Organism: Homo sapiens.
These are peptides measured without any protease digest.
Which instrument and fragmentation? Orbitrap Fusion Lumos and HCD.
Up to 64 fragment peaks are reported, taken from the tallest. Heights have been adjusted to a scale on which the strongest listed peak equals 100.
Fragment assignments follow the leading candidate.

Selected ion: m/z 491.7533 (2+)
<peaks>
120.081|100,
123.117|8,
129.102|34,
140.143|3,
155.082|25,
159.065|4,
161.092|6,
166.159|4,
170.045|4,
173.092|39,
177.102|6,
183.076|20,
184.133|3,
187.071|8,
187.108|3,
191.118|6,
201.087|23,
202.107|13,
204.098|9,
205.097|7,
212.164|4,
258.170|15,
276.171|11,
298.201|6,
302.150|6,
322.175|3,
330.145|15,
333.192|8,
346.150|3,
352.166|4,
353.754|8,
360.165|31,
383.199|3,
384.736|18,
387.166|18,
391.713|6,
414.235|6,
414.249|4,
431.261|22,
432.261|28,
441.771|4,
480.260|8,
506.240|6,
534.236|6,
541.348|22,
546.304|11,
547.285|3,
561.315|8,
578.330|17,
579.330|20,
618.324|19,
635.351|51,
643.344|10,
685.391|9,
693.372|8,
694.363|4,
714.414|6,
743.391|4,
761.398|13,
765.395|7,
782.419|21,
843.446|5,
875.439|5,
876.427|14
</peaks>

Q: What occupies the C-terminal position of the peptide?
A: Alanine, i.e. A.

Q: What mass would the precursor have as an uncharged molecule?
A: Evaluating 2 × (m/z − 1.00728) gives 981.492 Da.

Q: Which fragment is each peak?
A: imm. F (120.081) | a2 (173.092) | int. FG-CO (177.102) | b2-H2O (183.076) | y2-NH3 (187.071) | b2 (201.087) | y2 (204.098) | int. FG (205.097) | int. FK (276.171) | b3-H2O (330.145) | int. GFK (333.192) | int. FGF (352.166) | y7-NH3++ (383.199) | b4-H2O (387.166) | y7++ (391.713) | y4-NH3 (414.235) | y4 (431.261) | int. GFKV (432.261) | int. FGFK (480.260) | b5-H2O (534.236) | y5 (578.330) | y6-NH3 (618.324) | y6 (635.351) | b7-H2O (761.398) | y7-NH3 (765.395) | y7 (782.419) | b8-H2O (875.439) | b8-NH3 (876.427)

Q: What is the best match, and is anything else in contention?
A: EAFGFKVNA
ID confidence: 0.99

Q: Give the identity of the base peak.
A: m/z 120.081 is identified as imm. F, representing the immonium ion of phenylalanine.

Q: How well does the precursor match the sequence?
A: The error is +0.1 ppm relative to the theoretical m/z of 491.7533.